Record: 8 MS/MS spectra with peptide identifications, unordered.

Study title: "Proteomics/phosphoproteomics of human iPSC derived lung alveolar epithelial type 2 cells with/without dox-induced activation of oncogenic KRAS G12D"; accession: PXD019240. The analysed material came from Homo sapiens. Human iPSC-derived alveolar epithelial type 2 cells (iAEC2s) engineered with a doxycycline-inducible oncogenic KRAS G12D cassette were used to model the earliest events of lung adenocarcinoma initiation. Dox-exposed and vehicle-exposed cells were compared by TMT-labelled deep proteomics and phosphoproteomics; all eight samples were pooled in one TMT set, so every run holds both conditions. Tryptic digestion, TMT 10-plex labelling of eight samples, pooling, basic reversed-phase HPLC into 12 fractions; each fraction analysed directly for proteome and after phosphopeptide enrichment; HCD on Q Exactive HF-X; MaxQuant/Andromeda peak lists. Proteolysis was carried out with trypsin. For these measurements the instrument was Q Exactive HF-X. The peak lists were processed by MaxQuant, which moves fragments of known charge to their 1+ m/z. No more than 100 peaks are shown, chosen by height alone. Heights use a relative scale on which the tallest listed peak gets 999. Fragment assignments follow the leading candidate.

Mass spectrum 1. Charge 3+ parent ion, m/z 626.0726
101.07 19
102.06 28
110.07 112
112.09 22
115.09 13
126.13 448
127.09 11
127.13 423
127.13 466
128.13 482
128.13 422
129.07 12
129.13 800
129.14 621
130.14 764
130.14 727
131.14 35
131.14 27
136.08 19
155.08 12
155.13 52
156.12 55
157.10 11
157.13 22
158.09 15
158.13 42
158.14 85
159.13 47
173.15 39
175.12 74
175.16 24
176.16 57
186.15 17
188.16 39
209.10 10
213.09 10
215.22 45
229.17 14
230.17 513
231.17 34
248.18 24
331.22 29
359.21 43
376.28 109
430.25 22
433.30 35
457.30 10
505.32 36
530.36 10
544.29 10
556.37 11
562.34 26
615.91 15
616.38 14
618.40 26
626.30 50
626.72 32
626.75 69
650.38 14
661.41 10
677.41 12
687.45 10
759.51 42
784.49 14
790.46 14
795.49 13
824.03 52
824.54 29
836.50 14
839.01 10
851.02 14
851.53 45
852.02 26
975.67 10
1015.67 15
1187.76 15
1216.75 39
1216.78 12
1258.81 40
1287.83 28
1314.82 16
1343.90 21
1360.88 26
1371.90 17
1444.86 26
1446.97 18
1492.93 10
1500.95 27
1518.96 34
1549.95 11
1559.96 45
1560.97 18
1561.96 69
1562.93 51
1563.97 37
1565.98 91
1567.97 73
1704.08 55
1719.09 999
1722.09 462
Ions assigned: tag reporter (129.13), tag reporter (130.14), tag reporter (130.14), tag reporter (129.14), cleaved tag (230.17), tag reporter (128.13), tag reporter (127.13), tag reporter (126.13), tag reporter (127.13), tag reporter (128.13), y1 (376.28), b1 (359.21), y7++ (759.51), b5 (1258.81), y2 (505.32), tag reporter (131.14), cleaved tag isotope (231.17), a1 (331.22), imm. E (102.06), b7 (1500.95), tag reporter (131.14), y3 (618.40), b2 (430.25), a6 (1343.90), y6 (1446.97), b6 (1371.90), y4 (975.67), b3 (544.29)
Matches:
#1 [+229.1629]-EANK[+229.1629]K[+229.1629]IEK[+229.1629] [90%]
Formula: C73[13C]16H154N16[15N]4O22; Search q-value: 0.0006

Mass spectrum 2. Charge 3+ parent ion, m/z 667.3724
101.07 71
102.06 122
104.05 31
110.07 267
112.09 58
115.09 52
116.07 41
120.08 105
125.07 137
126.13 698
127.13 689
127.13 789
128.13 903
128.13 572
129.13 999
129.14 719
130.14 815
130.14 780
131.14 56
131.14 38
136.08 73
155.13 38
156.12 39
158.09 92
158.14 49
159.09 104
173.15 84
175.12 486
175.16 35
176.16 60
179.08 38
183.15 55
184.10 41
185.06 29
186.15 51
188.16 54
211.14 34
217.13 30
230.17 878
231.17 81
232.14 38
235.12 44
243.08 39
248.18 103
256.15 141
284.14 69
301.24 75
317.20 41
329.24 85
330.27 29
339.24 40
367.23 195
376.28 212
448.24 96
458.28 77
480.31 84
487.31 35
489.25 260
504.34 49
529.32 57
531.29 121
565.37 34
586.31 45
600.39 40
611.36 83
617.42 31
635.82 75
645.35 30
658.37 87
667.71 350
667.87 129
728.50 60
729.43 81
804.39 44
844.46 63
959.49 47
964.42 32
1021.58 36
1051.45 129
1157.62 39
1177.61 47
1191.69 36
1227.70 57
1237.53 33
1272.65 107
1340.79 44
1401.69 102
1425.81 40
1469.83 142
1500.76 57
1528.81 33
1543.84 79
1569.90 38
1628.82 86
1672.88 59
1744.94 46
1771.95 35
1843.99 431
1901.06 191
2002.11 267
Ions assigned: tag reporter (129.13), tag reporter (128.13), cleaved tag (230.17), tag reporter (130.14), tag reporter (127.13), tag reporter (130.14), tag reporter (129.14), tag reporter (126.13), tag reporter (127.13), tag reporter (128.13), y1 (175.12), b9 (1469.83), imm. E (102.06), y5 (531.29), y1-NH3 (158.09), b1 (329.24), cleaved tag isotope (231.17), b2 (458.28), a1 (301.24), imm. R-NH3 (112.09), b7 (1227.70), tag reporter (131.14), b8 (1340.79), tag reporter (131.14), a3 (487.31)
Matches:
#1 [+229.1629]-VEGPK[+229.1629]EELEVAGER [90%]
Formula: C81[13C]8H148N20[15N]2O29; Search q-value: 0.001

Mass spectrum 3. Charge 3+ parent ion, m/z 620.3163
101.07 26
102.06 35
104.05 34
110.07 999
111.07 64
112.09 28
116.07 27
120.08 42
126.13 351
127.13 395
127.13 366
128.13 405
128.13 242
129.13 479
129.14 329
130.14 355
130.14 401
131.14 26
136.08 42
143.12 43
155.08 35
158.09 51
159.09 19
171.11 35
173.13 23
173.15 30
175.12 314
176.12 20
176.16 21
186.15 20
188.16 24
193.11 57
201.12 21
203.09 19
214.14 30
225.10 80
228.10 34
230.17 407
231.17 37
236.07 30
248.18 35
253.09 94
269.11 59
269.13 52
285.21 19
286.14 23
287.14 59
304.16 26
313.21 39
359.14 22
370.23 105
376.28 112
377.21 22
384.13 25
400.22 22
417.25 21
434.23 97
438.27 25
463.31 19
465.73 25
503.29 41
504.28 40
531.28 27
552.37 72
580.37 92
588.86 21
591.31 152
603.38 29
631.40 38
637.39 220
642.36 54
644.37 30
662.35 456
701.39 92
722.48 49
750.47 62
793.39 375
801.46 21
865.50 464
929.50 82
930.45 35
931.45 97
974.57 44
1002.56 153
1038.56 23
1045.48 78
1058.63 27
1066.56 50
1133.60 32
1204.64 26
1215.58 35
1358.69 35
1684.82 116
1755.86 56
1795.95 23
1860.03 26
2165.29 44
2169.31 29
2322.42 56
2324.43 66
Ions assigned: imm. H (110.07), tag reporter (129.13), b7-CH4SO (865.50), y6 (662.35), cleaved tag (230.17), tag reporter (128.13), tag reporter (130.14), tag reporter (127.13), y7 (793.39), tag reporter (127.13), tag reporter (130.14), tag reporter (126.13), tag reporter (129.14), y1 (175.12), tag reporter (128.13), b5-CH4SO (637.39), b8-CH4SO (1002.56), y5 (591.31), b14 (1684.82), b2-CH4SO (370.23), b2 (434.23), int(DH) (253.09), b4-CH4SO (580.37), b5 (701.39), b7 (929.50), int(DH-CO) (225.10), y9 (1045.48), imm. H isotope (111.07), b6-CH4SO (750.47), int(HM) (269.11), y2-NH3 (287.14), y1-NH3 (158.09), b8 (1066.56), int(LG-CO) (143.12), a3 (503.29), y4 (504.28), cleaved tag isotope (231.17), y8 (930.45), imm. E (102.06), int(GP) (155.08), y11 (1215.58), int(LG) (171.11), imm. M (104.05), b9-CH4SO (1133.60), b4 (644.37), imm. R-NH3 (112.09), b3 (531.28), y2 (304.16), b10-CH4SO (1204.64), tag reporter (131.14), int(DHM) (384.13), y8++ (465.73), int(GLD) (286.14), a8 (1038.56), int(SI-CO) (173.13), y3-NH3 (400.22), b1 (377.21), int(SI) (201.12), y3 (417.25), y1 isotope (176.12), int(MA) (203.09)
Matches:
#1 [+229.1629]-M[+15.9949]GPLGLDHMASSIER [99%]
Formula: C75[13C]4H132N21[15N]O25S2; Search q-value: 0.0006

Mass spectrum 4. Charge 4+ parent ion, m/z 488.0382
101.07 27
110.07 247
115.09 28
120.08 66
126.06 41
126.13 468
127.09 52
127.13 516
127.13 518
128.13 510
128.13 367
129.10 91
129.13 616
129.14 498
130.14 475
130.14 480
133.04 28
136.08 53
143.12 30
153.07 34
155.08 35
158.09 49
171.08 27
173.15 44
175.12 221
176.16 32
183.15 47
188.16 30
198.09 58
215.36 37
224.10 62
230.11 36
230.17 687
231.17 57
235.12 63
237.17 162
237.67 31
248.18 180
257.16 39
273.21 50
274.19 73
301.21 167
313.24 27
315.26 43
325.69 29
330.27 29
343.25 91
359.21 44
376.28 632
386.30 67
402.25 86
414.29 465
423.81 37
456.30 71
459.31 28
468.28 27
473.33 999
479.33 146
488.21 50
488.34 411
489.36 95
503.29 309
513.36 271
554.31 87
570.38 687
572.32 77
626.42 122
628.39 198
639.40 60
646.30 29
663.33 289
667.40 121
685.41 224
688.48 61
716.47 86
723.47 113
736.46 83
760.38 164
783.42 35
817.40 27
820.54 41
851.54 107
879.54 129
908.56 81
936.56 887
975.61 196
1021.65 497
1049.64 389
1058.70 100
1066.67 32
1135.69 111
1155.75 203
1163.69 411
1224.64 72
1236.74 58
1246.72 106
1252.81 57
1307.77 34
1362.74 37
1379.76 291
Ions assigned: y2 (473.33), b4 (936.56), y3 (570.38), cleaved tag (230.17), y1 (376.28), tag reporter (129.13), tag reporter (127.13), tag reporter (127.13), tag reporter (128.13), tag reporter (129.14), a5 (1021.65), tag reporter (130.14), tag reporter (130.14), tag reporter (126.13), b6 (1163.69), b5 (1049.64), tag reporter (128.13), b8 (1379.76), y4 (685.41), y2++ (237.17), b3 (879.54), y4-H2O (667.40), a6 (1135.69), a3 (851.54), b7-H2O (1246.72), b2 (716.47), a4 (908.56), y2-NH3 (456.30), a2 (688.48), cleaved tag isotope (231.17), imm. Y (136.08), b1 (359.21), b8-NH3 (1362.74), y2++ isotope (237.67)
Matches:
#1 [+229.1629]-EK[+229.1629]YGINTDPPK[+229.1629] [99%]
Formula: C80[13C]12H148N17[15N]3O25; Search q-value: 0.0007

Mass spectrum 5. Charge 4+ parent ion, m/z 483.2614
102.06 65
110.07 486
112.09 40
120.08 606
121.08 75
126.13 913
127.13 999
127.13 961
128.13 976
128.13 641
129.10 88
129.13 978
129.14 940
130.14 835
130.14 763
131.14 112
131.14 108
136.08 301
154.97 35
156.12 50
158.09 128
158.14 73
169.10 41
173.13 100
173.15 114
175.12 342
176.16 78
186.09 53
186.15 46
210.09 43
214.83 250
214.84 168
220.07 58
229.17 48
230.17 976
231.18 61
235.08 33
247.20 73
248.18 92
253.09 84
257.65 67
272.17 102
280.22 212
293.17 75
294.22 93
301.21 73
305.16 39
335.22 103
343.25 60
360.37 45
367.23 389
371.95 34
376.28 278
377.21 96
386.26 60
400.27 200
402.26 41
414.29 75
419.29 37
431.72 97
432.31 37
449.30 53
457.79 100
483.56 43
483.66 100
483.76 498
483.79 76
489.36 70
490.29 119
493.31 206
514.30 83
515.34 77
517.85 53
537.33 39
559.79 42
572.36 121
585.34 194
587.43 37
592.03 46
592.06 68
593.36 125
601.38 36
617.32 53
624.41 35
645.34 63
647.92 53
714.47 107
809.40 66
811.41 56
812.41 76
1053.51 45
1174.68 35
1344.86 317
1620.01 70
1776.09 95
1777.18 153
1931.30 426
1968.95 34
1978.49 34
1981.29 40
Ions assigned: tag reporter (127.13), tag reporter (129.13), tag reporter (128.13), cleaved tag (230.17), tag reporter (127.13), tag reporter (129.14), tag reporter (126.13), tag reporter (130.14), tag reporter (130.14), tag reporter (128.13), imm. F (120.08), imm. H (110.07), b1 (367.23), y1 (175.12), b3 (585.34), y1-NH3 (158.09), tag reporter (131.14), tag reporter (131.14), y2 (272.17), b2 (514.30), y7-NH3 (812.41), imm. F isotope (121.08), b3++ (293.17), b2++ (257.65), imm. E (102.06), cleaved tag isotope (231.18), y10++ (559.79), imm. R-NH3 (112.09)
Matches:
#1 [+229.1629]-HFAINAAFSANERPR [90%]
Formula: C83[13C]4H133N26[15N]O23; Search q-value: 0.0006

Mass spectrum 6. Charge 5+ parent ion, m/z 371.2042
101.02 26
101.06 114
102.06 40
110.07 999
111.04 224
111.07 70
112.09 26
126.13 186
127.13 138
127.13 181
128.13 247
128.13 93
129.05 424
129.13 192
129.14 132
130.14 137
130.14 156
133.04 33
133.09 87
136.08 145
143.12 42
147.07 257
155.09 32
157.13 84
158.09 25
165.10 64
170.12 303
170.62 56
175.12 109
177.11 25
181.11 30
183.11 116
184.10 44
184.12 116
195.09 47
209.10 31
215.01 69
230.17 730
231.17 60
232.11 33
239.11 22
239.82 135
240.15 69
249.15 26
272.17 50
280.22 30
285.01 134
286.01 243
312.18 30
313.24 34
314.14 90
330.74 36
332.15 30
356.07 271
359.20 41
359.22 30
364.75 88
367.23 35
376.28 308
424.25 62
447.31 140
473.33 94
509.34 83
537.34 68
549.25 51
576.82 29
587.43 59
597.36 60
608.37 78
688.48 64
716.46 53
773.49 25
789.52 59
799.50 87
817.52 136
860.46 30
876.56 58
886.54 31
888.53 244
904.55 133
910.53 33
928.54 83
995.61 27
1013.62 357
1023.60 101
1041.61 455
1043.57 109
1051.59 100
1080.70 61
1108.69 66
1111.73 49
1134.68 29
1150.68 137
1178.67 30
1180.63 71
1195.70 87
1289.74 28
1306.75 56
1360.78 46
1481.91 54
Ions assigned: imm. H (110.07), cleaved tag (230.17), tag reporter (128.13), tag reporter (129.13), tag reporter (126.13), tag reporter (127.13), tag reporter (130.14), tag reporter (127.13), tag reporter (130.14), tag reporter (129.14), y1 (175.12), y7-CH4SO (1043.57), tag reporter (128.13), y5-CH4SO (799.50), a3 (509.34), y6-CH4SO (928.54), b4 (608.37), y8-CH4SO (1180.63), imm. H isotope (111.07), b3 (537.34), b2 (424.25), cleaved tag isotope (231.17), y4 (716.46), y2 (272.17), y3 (359.20), imm. E (102.06), b1 (367.23), b6 (860.46), imm. R-NH3 (112.09), b5+++ (249.15), y1-NH3 (158.09)
Matches:
#1 [+229.1629]-HGLAHDEM[+15.9949]K[+229.1629]SPR [99%]
Formula: C73[13C]8H132N22[15N]2O23S; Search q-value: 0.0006

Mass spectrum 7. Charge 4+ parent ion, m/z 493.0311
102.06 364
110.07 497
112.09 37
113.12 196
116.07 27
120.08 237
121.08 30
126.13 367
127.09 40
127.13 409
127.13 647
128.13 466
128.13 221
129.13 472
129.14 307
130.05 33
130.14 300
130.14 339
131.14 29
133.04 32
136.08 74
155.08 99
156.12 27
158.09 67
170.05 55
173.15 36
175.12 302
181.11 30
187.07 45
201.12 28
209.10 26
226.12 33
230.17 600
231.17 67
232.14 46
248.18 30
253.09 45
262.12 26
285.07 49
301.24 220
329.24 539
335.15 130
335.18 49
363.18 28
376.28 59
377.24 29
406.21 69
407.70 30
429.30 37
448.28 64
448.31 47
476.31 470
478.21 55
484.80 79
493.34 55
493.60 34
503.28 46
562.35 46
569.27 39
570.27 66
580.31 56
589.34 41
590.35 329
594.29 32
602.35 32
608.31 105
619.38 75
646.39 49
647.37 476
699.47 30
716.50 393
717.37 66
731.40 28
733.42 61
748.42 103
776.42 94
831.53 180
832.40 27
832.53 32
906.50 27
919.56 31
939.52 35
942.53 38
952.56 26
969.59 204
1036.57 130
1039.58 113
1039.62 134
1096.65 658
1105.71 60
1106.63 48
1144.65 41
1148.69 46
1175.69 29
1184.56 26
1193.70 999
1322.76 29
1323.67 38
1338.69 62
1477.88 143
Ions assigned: y9 (1193.70), y8 (1096.65), tag reporter (127.13), cleaved tag (230.17), b1 (329.24), imm. H (110.07), b4 (647.37), tag reporter (129.13), b2 (476.31), tag reporter (128.13), tag reporter (127.13), y4 (716.50), tag reporter (126.13), imm. E (102.06), tag reporter (130.14), b3 (590.35), tag reporter (129.14), y1 (175.12), tag reporter (130.14), imm. F (120.08), tag reporter (128.13), a1 (301.24), y5 (831.53), y7 (1039.62), a5 (748.42), int(PG) (155.08), b5 (776.42), y6++ (484.80), a4 (619.38), cleaved tag isotope (231.17), y1-NH3 (158.09), int(PGAHD) (478.21), a2 (448.31), a3 (562.35), int(HD) (253.09), int(GE) (187.07), int(PG-CO) (127.09), int(AK[+229.1629]) (429.30), imm. R-NH3 (112.09), int(PGA) (226.12), y5 isotope (832.53), int(AH-CO) (181.11), imm. F isotope (121.08), y4-NH3 (699.47), y9-H2O (1175.69), tag reporter (131.14), int(PGAH) (363.18), int(AH) (209.10), int(FN) (262.12)
Matches:
#1 [+229.1629]-VFNGEPGAHDAK[+229.1629]LR [99%]
Formula: C82[13C]8H143N23[15N]2O24; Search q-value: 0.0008

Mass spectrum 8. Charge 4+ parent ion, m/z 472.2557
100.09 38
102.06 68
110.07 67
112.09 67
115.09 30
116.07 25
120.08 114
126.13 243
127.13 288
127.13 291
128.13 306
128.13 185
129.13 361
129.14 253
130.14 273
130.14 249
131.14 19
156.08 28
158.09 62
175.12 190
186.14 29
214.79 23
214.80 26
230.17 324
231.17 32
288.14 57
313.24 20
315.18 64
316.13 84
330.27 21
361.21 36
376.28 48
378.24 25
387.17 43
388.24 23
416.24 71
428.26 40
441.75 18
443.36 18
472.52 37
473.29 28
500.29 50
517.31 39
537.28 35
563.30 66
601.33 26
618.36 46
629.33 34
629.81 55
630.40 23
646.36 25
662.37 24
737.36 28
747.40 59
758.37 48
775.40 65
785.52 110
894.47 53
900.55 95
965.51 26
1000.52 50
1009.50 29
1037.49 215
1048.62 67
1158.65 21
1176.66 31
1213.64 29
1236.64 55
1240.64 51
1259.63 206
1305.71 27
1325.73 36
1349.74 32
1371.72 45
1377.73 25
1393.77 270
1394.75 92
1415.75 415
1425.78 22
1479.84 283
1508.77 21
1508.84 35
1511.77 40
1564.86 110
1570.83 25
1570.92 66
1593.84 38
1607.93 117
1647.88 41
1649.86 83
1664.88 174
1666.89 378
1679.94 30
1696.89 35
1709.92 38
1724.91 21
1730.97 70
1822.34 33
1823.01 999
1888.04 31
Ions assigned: tag reporter (129.13), cleaved tag (230.17), tag reporter (128.13), tag reporter (127.13), tag reporter (127.13), tag reporter (130.14), tag reporter (129.14), tag reporter (130.14), tag reporter (126.13), b6 (1037.49), y1 (175.12), tag reporter (128.13), imm. F (120.08), y5-CH4SO (785.52), b9 (1564.86), y6-CH4SO (900.55), b7 (1394.75), imm. E (102.06), imm. R-NH3 (112.09), b4 (775.40), y3-CH4SO (315.18), y1-NH3 (158.09), a4 (747.40), b2-NH3 (500.29), b4-NH3 (758.37), a3 (618.36), y4-CH4SO (428.26), b2 (517.31), b1 (361.21), b3-NH3 (629.33), cleaved tag isotope (231.17), y8-CH4SO (1176.66), a6 (1009.50), y9-CH4SO (1305.71), b3 (646.36), b7-NH3 (1377.73), y10-NH3 (1508.77), tag reporter (131.14)
Matches:
#1 [+229.1629]-MREEFDK[+229.1629]IGM[+15.9949]R [99%]
Formula: C75[13C]8H138N20[15N]2O23S2; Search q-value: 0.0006